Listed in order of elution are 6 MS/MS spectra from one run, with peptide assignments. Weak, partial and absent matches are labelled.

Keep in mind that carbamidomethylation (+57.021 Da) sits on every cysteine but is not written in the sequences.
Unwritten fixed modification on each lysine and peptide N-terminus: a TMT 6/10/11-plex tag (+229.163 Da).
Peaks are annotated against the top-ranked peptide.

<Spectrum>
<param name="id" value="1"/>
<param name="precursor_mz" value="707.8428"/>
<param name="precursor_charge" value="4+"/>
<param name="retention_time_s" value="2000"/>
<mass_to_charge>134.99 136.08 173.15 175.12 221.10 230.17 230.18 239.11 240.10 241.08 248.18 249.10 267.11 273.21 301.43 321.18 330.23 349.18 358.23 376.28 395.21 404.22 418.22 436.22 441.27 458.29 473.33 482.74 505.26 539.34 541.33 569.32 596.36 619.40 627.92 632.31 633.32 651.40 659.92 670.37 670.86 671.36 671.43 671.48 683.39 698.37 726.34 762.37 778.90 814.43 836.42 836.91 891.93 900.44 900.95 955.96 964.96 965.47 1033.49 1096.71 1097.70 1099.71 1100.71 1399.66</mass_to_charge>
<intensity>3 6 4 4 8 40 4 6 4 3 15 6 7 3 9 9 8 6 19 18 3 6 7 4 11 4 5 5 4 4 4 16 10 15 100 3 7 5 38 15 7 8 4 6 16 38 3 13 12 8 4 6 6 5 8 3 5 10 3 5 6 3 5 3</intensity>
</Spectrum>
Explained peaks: {"376.28": "y1 +K", "539.34": "y2 +Y", "596.36": "y3 +G", "683.39": "y4 +S", "814.43": "y5 +M", "670.86": "y9²⁺", "778.90": "y11²⁺ +SE", "836.42": "y12²⁺ +D", "900.44": "y13²⁺ +Q", "964.96": "y14²⁺ +E", "1033.49": "y15²⁺ +H", "358.23": "b1 +Q", "505.26": "b2 +M(ox)", "633.32": "b3 +Q", "762.37": "b4 +E", "891.93": "y13-NH3²⁺", "955.96": "y14-H2O²⁺", "441.27": "b2-CH4SO", "569.32": "b3-CH4SO", "698.37": "b4-CH4SO", "330.23": "a1", "136.08": "immonium Y", "230.17": "cleaved tag", "671.36": "y9²⁺+i", "836.91": "y12²⁺+i", "900.95": "y13²⁺+i", "965.47": "y14²⁺+i"}
Best candidate: QM(ox)QEHEQDSELREQMSGYK via the M+1 peak
Match confidence: very high
Not ruled out: none
Protein: Serine/threonine-protein kinase TAO1 (Taok1, Q5F2E8)
Order not shown by the fragments: S9-E10, L11-Q14

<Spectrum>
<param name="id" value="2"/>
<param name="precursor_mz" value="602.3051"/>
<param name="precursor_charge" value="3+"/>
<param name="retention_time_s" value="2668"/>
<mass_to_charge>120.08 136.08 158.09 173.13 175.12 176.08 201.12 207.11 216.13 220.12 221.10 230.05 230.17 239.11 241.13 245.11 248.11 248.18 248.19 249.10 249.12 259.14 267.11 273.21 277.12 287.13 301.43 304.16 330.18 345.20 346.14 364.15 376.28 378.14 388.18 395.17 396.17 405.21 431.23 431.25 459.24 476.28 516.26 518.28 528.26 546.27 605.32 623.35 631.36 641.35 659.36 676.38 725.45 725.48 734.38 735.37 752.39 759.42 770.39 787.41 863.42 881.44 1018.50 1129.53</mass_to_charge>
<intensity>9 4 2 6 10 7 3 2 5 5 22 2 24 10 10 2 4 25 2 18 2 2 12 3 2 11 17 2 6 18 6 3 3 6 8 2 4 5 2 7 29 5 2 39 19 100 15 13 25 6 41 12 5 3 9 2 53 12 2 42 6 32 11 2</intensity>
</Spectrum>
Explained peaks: {"304.16": "y2 +RE", "405.21": "y3 +T", "605.32": "y5 +SL", "752.39": "y6 +F", "881.44": "y7 +E", "1018.50": "y8 +H", "345.20": "b1 +D", "459.24": "b2 +N", "546.27": "b3 +S", "659.36": "b4 +I", "787.41": "b5 +Q", "287.13": "y2-NH3", "388.18": "y3-NH3", "734.38": "y6-H2O", "735.37": "y6-NH3", "863.42": "y7-H2O", "1129.53": "y9-NH3", "528.26": "b3-H2O", "641.35": "b4-H2O", "770.39": "b5-NH3", "431.25": "a2", "518.28": "a3", "631.36": "a4", "759.42": "a5", "173.13": "internal-SI-CO", "201.12": "internal-SI", "239.11": "internal-HE-CO", "249.10": "internal-HE-H2O", "249.12": "internal-EF-CO", "267.11": "internal-HE", "277.12": "internal-EF", "346.14": "internal-EFS-H2O", "364.15": "internal-EFS", "395.17": "internal-QHE", "120.08": "immonium F", "230.17": "cleaved tag"}
Best candidate: DNSIQHEFSLTRE
Match confidence: very high
Not ruled out: none
Precursor mass error: -1.1 ppm
Protein: Thy-1 membrane glycoprotein (Thy1, P01831)
Order not shown by the fragments: S9-L10, R12-E13

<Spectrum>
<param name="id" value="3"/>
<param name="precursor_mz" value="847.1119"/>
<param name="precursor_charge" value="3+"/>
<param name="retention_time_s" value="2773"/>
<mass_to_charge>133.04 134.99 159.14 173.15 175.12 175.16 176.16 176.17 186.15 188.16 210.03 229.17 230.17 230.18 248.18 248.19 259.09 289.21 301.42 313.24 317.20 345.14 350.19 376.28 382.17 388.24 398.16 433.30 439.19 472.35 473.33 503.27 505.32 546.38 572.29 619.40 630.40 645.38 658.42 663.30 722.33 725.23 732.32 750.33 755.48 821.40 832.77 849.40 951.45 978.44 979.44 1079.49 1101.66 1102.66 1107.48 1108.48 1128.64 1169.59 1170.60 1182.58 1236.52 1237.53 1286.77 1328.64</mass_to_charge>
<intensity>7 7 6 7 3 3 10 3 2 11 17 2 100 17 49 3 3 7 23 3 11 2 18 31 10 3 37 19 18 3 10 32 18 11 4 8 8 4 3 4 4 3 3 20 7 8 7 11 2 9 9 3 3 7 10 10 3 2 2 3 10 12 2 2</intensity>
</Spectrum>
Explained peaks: {"376.28": "y1 +K", "505.32": "y2 +E", "317.20": "b1 +S", "388.24": "b2 +A", "503.27": "b3 +D", "663.30": "b4 +C", "750.33": "b5 +S", "849.40": "b6 +V", "978.44": "b7 +E", "1107.48": "b8 +E", "1236.52": "b9 +E", "732.32": "b5-H2O", "289.21": "a1", "722.33": "a5", "821.40": "a6", "1079.49": "a8", "133.04": "immonium C(cam)", "230.17": "cleaved tag", "979.44": "b7+i", "1108.48": "b8+i", "1237.53": "b9+i"}
Best candidate: SADCSVEEEPWKREK via the M+2 peak
Match confidence: very high
Not ruled out: none
Protein: Excitatory amino acid transporter 2 (Slc1a2, P43006)
Order not shown by the fragments: P10-R13

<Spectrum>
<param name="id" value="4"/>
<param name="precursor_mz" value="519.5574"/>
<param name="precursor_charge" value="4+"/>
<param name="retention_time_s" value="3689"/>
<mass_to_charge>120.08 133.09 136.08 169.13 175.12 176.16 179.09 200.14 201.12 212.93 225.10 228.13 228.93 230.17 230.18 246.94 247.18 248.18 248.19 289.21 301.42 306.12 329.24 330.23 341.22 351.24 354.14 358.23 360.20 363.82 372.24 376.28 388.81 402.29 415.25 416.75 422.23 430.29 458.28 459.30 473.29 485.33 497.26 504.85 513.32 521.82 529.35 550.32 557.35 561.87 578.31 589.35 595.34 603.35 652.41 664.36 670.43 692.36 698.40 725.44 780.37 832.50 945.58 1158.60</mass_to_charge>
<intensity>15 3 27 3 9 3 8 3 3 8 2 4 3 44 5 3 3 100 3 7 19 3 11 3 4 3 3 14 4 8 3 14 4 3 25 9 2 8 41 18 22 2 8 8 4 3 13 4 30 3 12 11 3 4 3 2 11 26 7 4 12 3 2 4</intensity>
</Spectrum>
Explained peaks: {"376.28": "y1 +K", "504.85": "y6²⁺", "561.87": "y7²⁺ +N", "358.23": "b1 +Q", "415.25": "b2 +G", "578.31": "b3 +Y", "692.36": "b4 +N", "652.41": "y3-NH3", "330.23": "a1", "550.32": "a3", "664.36": "a4", "341.22": "internal-LNL", "136.08": "immonium Y", "230.17": "cleaved tag"}
Best candidate: QGYNM(ox)LNLLIHRK via the M+1 peak
Match confidence: very high
Not ruled out: none
Protein: Pre-mRNA-processing-splicing factor 8 (Prpf8, Q99PV0)
Order not shown by the fragments: M5-L6, L8-R12

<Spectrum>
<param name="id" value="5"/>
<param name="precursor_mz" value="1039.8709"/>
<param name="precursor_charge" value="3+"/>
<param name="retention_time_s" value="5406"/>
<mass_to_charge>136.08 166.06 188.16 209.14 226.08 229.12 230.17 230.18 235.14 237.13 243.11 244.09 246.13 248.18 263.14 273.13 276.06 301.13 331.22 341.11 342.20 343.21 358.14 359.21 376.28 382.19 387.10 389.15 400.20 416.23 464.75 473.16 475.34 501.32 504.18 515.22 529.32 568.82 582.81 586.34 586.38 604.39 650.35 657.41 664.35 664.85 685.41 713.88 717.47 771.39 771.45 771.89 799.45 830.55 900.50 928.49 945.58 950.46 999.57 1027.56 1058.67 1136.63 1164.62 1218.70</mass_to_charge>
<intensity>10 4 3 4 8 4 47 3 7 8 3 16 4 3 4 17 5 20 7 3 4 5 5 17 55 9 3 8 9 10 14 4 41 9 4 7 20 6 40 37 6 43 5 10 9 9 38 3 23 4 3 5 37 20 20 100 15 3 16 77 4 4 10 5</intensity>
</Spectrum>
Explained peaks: {"376.28": "y1 +K", "475.34": "y2 +V", "604.39": "y3 +E", "717.47": "y4 +I", "830.55": "y5 +L", "945.58": "y6 +D", "1058.67": "y7 +I", "1218.70": "y8 +C", "359.21": "b1 +E", "416.23": "b2 +G", "529.32": "b3 +L", "586.34": "b4 +G", "685.41": "b5 +V", "799.45": "b6 +N", "928.49": "b7 +E", "1027.56": "b8 +V", "1164.62": "b9 +H", "582.81": "b9²⁺", "664.35": "b10²⁺ +Y", "713.88": "b11²⁺ +V", "771.39": "b12²⁺ +D", "586.38": "y3-H2O", "331.22": "a1", "501.32": "a3", "657.41": "a5", "771.45": "a6", "900.50": "a7", "999.57": "a8", "1136.63": "a9", "209.14": "internal-VH-CO", "226.08": "internal-NE-H2O", "229.12": "internal-EV", "235.14": "internal-YV-CO", "237.13": "internal-VH", "243.11": "internal-NQ", "244.09": "internal-NE", "263.14": "internal-YV", "273.13": "internal-HY-CO", "276.06": "internal-DC", "301.13": "internal-HY", "342.20": "internal-IDL", "358.14": "internal-DNQ", "389.15": "internal-DCI", "400.20": "internal-VHY", "473.16": "internal-DNQD", "504.18": "internal-DCID", "515.22": "internal-HYVD", "136.08": "immonium Y", "230.17": "cleaved tag", "664.85": "b10²⁺+i", "771.89": "b12²⁺+i"}
Best candidate: EGLGVNEVHYVDNQDCIDLIEVK via the M+1 peak
Match confidence: low
Not ruled out: EGLGVNEVHYVDN(deam)QDCIDLIEVK (very low); EGLGVNEVHYVDNQ(deam)DCIDLIEVK (very low)
Protein: Unconventional myosin-VI (Myo6, Q64331)

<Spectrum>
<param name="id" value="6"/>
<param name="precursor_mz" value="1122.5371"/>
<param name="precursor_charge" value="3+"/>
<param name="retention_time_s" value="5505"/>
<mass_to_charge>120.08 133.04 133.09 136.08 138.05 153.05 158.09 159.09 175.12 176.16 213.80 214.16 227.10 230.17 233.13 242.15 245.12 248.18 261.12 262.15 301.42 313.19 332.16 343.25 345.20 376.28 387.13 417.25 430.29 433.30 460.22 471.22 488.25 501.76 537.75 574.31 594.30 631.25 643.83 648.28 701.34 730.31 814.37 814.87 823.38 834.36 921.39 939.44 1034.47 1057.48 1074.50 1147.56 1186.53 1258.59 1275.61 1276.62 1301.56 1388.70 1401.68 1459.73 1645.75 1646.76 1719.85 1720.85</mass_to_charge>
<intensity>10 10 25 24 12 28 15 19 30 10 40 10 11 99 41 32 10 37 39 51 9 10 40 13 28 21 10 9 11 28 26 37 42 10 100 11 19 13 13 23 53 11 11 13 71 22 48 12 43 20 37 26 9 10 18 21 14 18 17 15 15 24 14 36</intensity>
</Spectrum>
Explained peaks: {"175.12": "y1 +R", "262.15": "y2 +S", "488.25": "y4 +PE", "648.28": "y5 +C", "834.36": "y6 +W", "921.39": "y7 +S", "1034.47": "y8 +I", "1147.56": "y9 +I", "1275.61": "y10 +Q", "1388.70": "y11 +I", "1459.73": "y12 +A", "1719.85": "y14 +PY", "345.20": "b1 +D", "460.22": "b2 +D", "1074.50": "b7", "537.75": "b7²⁺", "594.30": "b8²⁺ +I", "643.83": "b9²⁺ +V", "1401.68": "b10 +D", "701.34": "b10²⁺", "1645.75": "b12 +ED", "823.38": "b12²⁺", "158.09": "y1-NH3", "245.12": "y2-NH3", "471.22": "y4-NH3", "631.25": "y5-NH3", "1258.59": "y10-NH3", "1057.48": "b7-NH3", "814.37": "b12-H2O²⁺", "214.16": "internal-IQ-CO", "227.10": "internal-PE", "233.13": "internal-PY-CO", "242.15": "internal-IQ", "261.12": "internal-PY", "313.19": "internal-AIQ", "332.16": "internal-PYA", "387.13": "internal-CPE", "133.04": "immonium C(cam)", "136.08": "immonium Y", "159.09": "immonium W", "230.17": "cleaved tag", "814.87": "b12-H2O²⁺+i", "1276.62": "y10+i", "1646.76": "b12+i", "1720.85": "y14+i"}
Best candidate: DDRQNTDIVDEDPYAIQIISWCPESR via the M+1 peak
Match confidence: very high
Not ruled out: none
Protein: Syntaxin-binding protein 5 (Stxbp5, Q8K400)
Order not shown by the fragments: R3-D7, E11-D12, P13-Y14, P23-E24

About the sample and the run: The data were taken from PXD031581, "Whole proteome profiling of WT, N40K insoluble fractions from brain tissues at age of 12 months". The sample under study is from Mus musculus. Conditions of this sample: run type: fraction series; material: hippocampus; time: 12 months of age; extract: RIPA-insoluble fraction (8 M urea, 2% SDS); tmt mix: wild type and N40K transgenic; fraction: 28. The digesting enzyme was trypsin. Note that the data were acquired on Q Exactive HF with HCD fragmentation.